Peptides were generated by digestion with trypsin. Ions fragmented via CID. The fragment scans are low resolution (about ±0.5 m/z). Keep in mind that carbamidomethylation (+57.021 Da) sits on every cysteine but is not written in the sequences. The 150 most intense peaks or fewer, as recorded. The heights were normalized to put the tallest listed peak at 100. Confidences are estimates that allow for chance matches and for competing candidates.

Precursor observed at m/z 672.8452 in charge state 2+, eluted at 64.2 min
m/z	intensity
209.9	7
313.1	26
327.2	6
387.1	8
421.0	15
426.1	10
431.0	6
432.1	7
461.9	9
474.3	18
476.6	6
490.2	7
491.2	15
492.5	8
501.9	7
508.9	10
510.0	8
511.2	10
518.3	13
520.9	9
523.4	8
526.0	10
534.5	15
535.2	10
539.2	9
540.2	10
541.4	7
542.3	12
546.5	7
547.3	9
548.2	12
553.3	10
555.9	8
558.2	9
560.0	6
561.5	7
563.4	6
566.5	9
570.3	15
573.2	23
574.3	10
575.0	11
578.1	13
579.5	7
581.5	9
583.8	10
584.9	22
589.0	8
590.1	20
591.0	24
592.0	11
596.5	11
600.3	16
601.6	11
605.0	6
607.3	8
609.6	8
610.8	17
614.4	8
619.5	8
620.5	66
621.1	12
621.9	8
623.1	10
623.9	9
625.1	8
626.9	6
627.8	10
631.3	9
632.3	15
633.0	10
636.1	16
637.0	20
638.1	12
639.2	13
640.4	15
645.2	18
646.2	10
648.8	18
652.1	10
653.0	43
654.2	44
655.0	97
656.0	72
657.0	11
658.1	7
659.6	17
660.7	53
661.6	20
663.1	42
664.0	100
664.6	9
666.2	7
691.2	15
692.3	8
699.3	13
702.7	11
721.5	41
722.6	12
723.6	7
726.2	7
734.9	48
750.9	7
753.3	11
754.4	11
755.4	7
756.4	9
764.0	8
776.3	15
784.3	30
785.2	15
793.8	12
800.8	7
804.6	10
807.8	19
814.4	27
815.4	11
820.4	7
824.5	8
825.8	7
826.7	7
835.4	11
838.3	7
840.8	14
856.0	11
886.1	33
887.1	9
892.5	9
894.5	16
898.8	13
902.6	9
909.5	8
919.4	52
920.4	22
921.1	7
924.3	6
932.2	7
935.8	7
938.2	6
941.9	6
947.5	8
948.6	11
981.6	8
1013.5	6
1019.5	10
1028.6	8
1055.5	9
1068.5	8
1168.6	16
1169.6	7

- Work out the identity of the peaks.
  y4 = 421.0; y8 = 721.5; y10 = 919.4; b3 = 313.1; b4 = 426.1; b5 = 523.4; b10 = 924.3; b11 = 1055.5; b12 = 1168.6; b9-H2O = 835.4; precursor-H2O^2+ = 664.0; y8 13C = 722.6; y10 13C = 920.4; b12 13C = 1169.6

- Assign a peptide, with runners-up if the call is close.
  NVVLPTGGDAMIAS
How sure: firm, 99%

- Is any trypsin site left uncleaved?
  Missed sites: 0.